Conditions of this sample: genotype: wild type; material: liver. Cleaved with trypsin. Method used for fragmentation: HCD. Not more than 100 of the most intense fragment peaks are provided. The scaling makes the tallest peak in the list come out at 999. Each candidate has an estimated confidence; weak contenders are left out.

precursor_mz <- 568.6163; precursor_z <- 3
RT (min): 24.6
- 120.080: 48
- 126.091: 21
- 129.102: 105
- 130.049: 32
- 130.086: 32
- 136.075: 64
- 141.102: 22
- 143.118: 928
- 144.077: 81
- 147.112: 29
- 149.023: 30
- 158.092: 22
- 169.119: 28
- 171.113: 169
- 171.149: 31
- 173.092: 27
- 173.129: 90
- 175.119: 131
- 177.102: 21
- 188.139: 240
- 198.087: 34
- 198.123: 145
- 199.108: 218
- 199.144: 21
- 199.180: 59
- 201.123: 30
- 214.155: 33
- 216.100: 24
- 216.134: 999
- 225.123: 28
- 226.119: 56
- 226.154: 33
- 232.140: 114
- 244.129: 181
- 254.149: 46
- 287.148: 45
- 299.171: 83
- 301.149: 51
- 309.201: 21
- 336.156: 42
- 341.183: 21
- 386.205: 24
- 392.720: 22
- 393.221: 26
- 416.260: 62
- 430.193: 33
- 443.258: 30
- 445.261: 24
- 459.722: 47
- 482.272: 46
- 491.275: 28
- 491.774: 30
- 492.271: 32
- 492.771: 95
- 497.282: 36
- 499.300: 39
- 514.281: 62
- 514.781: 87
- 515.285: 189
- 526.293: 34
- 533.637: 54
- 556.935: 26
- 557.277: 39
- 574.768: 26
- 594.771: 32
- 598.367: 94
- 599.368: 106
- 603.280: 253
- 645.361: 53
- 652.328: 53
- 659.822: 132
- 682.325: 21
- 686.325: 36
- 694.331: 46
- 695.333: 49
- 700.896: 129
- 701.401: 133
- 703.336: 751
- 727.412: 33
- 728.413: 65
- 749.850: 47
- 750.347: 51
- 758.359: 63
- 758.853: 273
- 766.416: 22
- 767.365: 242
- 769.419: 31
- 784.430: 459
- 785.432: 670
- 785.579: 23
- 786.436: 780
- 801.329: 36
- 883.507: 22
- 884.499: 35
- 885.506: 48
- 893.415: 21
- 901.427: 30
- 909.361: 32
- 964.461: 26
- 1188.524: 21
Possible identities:
1. [Carbamidomethyl]-LQSIGTENTEENRR - fairly confident, 90%
Elemental formula: C67H114N24O28
Monoisotopic mass: 1702.8234 Da
Matched intensity: 25%
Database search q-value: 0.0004
Fragment assignments:
143.118,a1+
158.092,y1-NH3+
171.113,b1+
175.119,y1+
299.171,b2+
386.205,b3+
445.261,y3+
459.722,y7++
557.277,y4-NH3+
574.768,y9++
594.771,y10-NH3++
603.280,y10++
659.822,y11++
686.325,y5-NH3+
694.331,y12-H2O++
758.359,y13-H2O++
758.853,y13-NH3++
767.365,y13++
1188.524,y10-NH3+